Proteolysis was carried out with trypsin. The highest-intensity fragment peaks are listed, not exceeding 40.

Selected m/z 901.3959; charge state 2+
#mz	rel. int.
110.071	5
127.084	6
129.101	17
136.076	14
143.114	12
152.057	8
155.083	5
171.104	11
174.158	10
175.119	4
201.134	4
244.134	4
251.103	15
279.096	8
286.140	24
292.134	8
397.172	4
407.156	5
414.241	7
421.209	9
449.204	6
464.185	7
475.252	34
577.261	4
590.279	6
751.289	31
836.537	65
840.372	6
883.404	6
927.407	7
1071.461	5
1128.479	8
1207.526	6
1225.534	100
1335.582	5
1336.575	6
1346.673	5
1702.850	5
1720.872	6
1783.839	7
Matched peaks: imm(Y) (136.076), int. PG (155.083), int. SY (251.103), int. DY (279.096), b3+ (286.140), int. DYQ (407.156), a4+ (421.209), b4+ (449.204), y5+ (475.252), b5+ (577.261), y6+ (590.279), y8+ (840.372), y9+ (927.407), y11+ (1071.461), y12+ (1128.479), y13-H2O+ (1207.526), y13+ (1225.534), y14-H2O+ (1335.582), y14-NH3+ (1336.575)
Proposed peptide: GIDYQPGGSSSYDPSSGK - 99%
Calculated mass: 1800.7802 Da; Precursor error: -1.7 ppm; Share of listed intensity explained: 54%; Backbone bonds with an ion: 9 of 17; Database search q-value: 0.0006; Measured neutral mass: 1800.777 Da; Residues the ladder does not order: G1-D3, G8-S9, S11-Y12, P14-K18